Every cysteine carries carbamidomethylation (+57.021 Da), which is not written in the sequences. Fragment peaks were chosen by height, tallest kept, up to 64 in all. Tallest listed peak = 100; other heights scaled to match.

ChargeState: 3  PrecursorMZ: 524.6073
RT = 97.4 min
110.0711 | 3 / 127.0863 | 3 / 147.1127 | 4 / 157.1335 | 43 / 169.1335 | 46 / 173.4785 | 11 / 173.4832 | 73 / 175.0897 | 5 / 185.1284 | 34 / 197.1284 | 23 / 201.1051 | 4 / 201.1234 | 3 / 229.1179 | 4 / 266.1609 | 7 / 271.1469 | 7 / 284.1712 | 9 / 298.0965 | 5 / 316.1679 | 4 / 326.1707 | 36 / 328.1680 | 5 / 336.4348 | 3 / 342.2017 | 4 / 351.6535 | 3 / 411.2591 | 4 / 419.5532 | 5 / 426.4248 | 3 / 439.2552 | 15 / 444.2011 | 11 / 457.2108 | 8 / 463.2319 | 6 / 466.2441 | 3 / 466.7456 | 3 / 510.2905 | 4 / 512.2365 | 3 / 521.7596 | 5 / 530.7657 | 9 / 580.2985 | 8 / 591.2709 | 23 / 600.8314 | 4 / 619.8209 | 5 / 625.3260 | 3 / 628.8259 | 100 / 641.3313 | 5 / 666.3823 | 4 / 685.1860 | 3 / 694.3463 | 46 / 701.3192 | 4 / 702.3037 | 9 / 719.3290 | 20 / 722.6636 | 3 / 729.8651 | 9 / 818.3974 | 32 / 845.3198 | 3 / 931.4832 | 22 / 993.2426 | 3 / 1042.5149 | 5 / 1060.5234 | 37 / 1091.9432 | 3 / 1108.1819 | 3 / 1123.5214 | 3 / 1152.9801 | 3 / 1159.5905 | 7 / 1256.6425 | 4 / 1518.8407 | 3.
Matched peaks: y1 (147.1127), y2 (284.1712), y3 (444.2011), y4 (591.2709), y5 (719.3290), y6 (818.3974), y7 (931.4832), y7^2 (466.2441), y8 (1060.5234), y8^2 (530.7657), y9 (1159.5905), y9^2 (580.2985), y10 (1256.6425), y10^2 (628.8259), y10^3 (419.5532), y11^2 (694.3463), y11^3 (463.2319), y12^2 (729.8651), b2 (185.1284), b3 (316.1679), b6 (641.3313), y2-H2O (266.1609), y5-NH3 (702.3037), y5-NH3^2 (351.6535), y8-H2O (1042.5149), y8-H2O^2 (521.7596), y10-H2O^2 (619.8209), a2 (157.1335), int(PV-CO) (169.1335), int(PV) (197.1284), int(VE-CO) (201.1234), int(VE) (229.1179), int(CH) (298.0965), int(PVE) (326.1707), int(MPV) (328.1680), int(VEI) (342.2017), int(PVEI) (439.2552), int(MPVE) (457.2108), int(PVEIVQ) (666.3823), imm H (110.0711), y7^2 M+1 (466.7456)
Possible identities: {"LAMPVEIVQFCHK": "99%"}
Modifications: only the fixed ones
Molecular formula: C71H114N18O18S2
Mass error: +0.1 ppm
Backbone bonds with an ion: 12 of 12
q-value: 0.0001
Observed mass: 1570.800 Da

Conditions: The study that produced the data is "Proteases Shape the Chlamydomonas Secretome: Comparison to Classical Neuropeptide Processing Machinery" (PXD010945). The biological source of the sample is Chlamydomonas reinhardtii. Sample details: material: soluble secretome of mating gametes; extract: SDS-PAGE gel slice, tryptic digest. Protein cleavage by trypsin. Data were collected with HCD fragmentation on Orbitrap Fusion.